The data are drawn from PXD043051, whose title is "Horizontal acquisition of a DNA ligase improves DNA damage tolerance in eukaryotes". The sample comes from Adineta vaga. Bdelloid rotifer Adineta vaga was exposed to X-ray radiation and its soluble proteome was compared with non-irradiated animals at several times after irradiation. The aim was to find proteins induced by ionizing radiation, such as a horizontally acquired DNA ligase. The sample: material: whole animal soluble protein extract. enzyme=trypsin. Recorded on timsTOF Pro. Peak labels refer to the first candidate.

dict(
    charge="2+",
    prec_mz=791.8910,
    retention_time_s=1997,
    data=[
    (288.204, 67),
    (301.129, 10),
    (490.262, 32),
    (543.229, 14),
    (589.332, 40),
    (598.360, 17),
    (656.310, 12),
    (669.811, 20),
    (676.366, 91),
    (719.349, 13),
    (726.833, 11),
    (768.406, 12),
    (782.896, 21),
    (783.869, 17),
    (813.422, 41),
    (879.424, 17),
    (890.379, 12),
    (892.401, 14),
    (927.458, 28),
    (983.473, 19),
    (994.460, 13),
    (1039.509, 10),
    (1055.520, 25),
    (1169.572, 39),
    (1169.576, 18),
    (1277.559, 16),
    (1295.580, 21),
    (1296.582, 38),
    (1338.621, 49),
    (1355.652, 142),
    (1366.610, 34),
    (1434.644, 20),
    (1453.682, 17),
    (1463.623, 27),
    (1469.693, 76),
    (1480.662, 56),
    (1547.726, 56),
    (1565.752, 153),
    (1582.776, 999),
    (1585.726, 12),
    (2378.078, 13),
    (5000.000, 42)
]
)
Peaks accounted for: 288.204: y2+ +LR; 490.262: y4+ +SD; 589.332: y5+ +V; 676.366: y6+ +S; 813.422: y7+ +H; 927.458: y8+ +N; 1055.520: y9+ +Q; 1169.572: y10+ +N; 1355.652: y11+ +W; 1469.693: y12+ +N; 656.310: b5+; 994.460: b8+ +NHS; 1295.580: b11+ +VSD; 1338.621: y11-NH3+; 669.811: y11-NH3++; 726.833: y12-NH3++; 1277.559: b11-H2O+; 782.896: parent-H2O++; 1582.776: parent+; 543.229: NWNQ internal
Candidate: INWNQNHSVSDLR (0.99)
Formula: C67H103N23O22
Intensity explained: 74%
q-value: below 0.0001
Measured neutral mass: 1581.767 Da
Order not fixed by the main ion series: S10-D11, L12-R13